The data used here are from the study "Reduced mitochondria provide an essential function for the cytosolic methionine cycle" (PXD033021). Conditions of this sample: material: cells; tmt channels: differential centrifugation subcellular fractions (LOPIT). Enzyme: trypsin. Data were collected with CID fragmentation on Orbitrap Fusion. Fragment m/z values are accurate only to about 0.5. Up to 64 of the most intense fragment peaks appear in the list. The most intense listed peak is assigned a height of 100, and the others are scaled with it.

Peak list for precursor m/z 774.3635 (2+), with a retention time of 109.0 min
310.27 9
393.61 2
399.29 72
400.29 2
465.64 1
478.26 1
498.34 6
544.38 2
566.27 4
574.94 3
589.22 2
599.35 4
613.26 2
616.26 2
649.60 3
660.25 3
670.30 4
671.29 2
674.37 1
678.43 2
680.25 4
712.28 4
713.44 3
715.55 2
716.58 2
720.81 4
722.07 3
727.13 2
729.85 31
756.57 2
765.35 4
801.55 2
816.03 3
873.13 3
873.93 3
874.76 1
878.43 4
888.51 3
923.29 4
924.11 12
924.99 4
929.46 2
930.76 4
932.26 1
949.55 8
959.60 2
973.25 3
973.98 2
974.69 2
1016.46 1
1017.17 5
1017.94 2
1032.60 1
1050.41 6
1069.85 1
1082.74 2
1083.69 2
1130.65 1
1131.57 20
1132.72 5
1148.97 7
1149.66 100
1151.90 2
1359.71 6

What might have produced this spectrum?
1) NQC[Carbamidomethyl]GEASMATVPIVA - almost certain, 99%

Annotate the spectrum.
1149.66 (b_11), 399.29 (y_4), 1131.57 (b_11-H2O), 949.55 (b_9), 498.34 (y_5), 1050.41 (b_10), 1359.71 (b_13), 1132.72 (b_11-H2O M+1), 878.43 (b_8), 670.30 (y_7), 765.35 (prec-H2O^2), 599.35 (y_6), 888.51 (y_9), 660.25 (b_6), 959.60 (y_10), 400.29 (y_4 M+1), 671.29 (y_7 M+1)

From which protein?
Cysteine proteinase 3 (PAPYR_4422, A0ABQ8UKC4), residues 312 to 326.

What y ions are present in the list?
y4, y5, y6, y7, y9 and y10.